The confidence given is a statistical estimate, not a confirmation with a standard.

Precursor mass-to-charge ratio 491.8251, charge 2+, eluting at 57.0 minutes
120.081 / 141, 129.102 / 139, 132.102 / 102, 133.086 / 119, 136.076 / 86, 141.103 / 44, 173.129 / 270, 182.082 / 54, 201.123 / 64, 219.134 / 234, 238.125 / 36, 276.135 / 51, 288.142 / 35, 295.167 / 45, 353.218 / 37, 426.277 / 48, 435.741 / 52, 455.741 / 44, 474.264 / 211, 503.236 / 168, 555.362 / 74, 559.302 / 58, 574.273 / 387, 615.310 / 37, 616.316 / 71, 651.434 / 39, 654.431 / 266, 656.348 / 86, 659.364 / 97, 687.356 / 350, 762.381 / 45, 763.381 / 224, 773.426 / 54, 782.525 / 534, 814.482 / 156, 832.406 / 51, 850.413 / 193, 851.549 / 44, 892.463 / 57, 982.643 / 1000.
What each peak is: 132.102 is y1; 173.129 is a2; 201.123 is b2; 426.277 is b8^2; 555.362 is y5; 654.431 is y6; 782.525 is y7; 851.549 is b8; 982.643 is precursor
Putative peptide: SLKVRPVAL
Reliability: 80%
Not ruled out: ISKVLPRGL [15%]

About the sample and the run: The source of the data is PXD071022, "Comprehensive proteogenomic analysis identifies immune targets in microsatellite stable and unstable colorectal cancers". The sample material stems from Homo sapiens. Conditions of this sample: material: primary tumor tissue (colon); clinical group: colorectal adenocarcinoma; extract: HLA class I peptides (W6/32 immunoprecipitation). Data were acquired on peptides that had not been treated with a protease. Analysis was carried out on Orbitrap Ascend.